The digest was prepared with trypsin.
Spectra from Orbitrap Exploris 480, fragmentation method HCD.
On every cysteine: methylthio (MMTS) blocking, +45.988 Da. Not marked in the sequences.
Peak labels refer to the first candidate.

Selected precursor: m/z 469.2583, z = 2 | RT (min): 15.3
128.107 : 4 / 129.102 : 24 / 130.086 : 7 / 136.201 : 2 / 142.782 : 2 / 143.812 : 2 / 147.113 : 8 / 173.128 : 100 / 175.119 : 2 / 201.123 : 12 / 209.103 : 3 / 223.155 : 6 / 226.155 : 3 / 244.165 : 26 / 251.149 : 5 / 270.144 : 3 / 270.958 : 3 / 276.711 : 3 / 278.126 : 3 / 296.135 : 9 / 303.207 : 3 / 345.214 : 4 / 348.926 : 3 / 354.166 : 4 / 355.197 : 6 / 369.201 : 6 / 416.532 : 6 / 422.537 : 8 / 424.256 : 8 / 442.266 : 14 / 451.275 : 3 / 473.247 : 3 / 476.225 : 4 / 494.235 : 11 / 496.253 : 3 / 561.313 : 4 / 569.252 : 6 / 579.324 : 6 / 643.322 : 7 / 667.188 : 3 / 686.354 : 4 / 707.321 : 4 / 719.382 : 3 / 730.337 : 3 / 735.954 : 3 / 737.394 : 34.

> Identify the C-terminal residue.
It is lysine (K).

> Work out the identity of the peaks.
129.102 is y1-H2O+; 130.086 is y1-NH3+; 147.113 is y1+; 173.128 is a2+; 201.123 is b2+; 209.103 is int(AH); 226.155 is y2-H2O+; 244.165 is y2+; 270.144 is b3-H2O+; 278.126 is int(SAH-H2O); 296.135 is int(SAH); 345.214 is y3+; 369.201 is y7++; 424.256 is y4-H2O+; 442.266 is y4+; 496.253 is b5+; 561.313 is y5-H2O+; 579.324 is y5+; 719.382 is y7-H2O+; 737.394 is y7+

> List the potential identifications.
SISAHPTPK - 0.99